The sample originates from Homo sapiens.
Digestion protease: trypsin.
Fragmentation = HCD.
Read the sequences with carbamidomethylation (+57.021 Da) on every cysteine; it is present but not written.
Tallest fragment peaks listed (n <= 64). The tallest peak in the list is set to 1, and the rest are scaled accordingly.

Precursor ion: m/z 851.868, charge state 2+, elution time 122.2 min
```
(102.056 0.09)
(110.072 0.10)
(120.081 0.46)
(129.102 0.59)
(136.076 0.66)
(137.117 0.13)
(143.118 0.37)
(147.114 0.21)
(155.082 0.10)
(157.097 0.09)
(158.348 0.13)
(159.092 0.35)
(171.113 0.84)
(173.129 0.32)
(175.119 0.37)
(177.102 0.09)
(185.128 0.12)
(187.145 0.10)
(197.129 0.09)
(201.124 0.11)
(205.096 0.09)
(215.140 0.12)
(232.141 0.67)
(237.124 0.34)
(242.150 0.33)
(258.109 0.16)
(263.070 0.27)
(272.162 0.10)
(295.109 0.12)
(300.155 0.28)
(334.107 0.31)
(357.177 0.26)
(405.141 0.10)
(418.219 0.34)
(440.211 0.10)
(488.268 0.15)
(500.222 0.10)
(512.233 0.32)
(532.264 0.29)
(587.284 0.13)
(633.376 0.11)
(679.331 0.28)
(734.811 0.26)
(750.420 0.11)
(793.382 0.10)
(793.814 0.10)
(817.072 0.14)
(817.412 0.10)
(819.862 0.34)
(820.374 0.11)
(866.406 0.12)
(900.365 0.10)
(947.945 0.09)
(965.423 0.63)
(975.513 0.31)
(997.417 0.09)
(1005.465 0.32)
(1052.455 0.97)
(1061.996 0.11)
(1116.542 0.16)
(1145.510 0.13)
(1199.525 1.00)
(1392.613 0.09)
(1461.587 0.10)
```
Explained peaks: 120.081: immonium F | 143.118: a2 | 159.092: immonium W | 171.113: b2 | 175.119: y1 | 232.141: y2 | 242.150: b3 | 258.109: int(AAD) | 263.070: int(DM[+15.9949]) | 334.107: int(ADM[+15.9949]) | 357.177: b4 | 405.141: int(AADM[+15.9949]) | 418.219: y3 | 440.211: b5-CH4SO | 532.264: y4 | 587.284: b6-CH4SO | 679.331: y5 | 793.382: y6 | 793.814: y14-NH3++ | 965.423: y8 | 1052.455: y9 | 1199.525: y10 | 1461.587: y12
Sequence: VAADM[+15.9949]FSDGNFNWGR
Certainty: 0.99
PTMs: oxidation on M5
Elemental formula: C74H103N21O24S
Explained intensity: 54%
Taxon: Homo sapiens
Neutral mass: 1701.721 Da
Stretches of unproven order: V1-A2, D8-G9